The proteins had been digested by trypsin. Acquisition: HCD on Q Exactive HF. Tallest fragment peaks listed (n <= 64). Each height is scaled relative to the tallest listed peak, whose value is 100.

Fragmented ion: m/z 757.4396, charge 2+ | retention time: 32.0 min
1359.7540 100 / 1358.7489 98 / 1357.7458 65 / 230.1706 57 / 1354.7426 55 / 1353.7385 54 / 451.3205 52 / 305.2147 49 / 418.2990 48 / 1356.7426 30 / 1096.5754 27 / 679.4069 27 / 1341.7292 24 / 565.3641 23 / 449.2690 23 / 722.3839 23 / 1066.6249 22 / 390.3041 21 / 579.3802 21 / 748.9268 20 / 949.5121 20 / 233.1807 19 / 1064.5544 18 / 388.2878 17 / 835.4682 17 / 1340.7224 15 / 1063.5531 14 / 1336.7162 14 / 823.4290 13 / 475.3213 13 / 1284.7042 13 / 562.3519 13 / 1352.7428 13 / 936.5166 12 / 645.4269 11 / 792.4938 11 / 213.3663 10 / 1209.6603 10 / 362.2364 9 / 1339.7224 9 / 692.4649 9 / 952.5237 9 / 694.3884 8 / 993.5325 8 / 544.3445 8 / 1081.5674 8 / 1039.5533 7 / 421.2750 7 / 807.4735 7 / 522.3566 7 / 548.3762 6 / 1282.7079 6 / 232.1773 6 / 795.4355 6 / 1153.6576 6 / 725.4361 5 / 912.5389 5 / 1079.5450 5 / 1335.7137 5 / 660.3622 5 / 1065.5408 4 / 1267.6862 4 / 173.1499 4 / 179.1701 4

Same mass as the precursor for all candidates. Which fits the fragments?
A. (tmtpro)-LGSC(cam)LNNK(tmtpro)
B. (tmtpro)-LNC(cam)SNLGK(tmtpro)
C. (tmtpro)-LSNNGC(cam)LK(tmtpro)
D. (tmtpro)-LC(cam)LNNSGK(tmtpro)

A.

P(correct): 99%
Matched peaks: y1 (451.32) | y2 (565.36) | y3 (679.41) | y4 (792.49) | y5 (952.52) | y6 (1039.55) | y7 (1096.58) | b1 (418.30) | b2 (475.32) | b3 (562.35) | b4 (722.38) | b5 (835.47) | b6 (949.51) | b7 (1063.55) | y7-NH3 (1079.55) | b3-H2O (544.34) | a1 (390.30) | a4 (694.39) | a5 (807.47) | parent-NH3++ (748.93) | tag ion (305.21) | b7 M+1 (1064.55)